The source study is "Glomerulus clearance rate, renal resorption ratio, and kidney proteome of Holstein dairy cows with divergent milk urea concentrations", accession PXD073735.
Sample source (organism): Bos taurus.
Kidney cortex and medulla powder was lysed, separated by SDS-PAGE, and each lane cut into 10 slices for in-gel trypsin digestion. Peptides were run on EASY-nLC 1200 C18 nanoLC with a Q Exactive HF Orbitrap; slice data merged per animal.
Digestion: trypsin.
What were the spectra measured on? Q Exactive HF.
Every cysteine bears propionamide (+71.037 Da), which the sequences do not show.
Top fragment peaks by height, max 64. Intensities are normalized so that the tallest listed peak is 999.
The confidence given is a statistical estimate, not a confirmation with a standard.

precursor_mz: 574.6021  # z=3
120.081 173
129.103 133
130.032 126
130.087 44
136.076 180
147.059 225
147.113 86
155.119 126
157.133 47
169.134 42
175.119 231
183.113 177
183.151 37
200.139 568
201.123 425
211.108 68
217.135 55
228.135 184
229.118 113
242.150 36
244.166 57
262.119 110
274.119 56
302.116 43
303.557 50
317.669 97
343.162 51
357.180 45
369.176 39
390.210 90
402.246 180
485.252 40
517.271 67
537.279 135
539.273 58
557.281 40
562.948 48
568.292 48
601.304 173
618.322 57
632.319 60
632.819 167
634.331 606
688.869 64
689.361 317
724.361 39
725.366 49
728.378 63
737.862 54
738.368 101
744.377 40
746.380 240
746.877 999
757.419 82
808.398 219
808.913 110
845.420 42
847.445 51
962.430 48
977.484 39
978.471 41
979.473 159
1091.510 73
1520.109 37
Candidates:
* AGIDGESIGNCPFSQR: 0.90
Mods: only the fixed ones | Chemical formula: C71H112N22O26S | Calculated mass: 1720.7839 Da | Error: +0.3 ppm | Share of listed intensity explained: 17% | Bond coverage: 6 of 15 | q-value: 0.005 | From protein: Chloride intracellular channel protein 5 (CLIC5, P35526) | Observed mass: 1720.784 Da | Order not fixed by the main ion series: A1-I3, G5-C11, S14-Q15
Fragment assignments: 120.081 = Imm-F | 175.119 = y1 | 242.150 = b3 | 317.669 = y5²⁺ | 357.180 = b4 | 390.210 = y3 | 537.279 = y4 | 634.331 = y5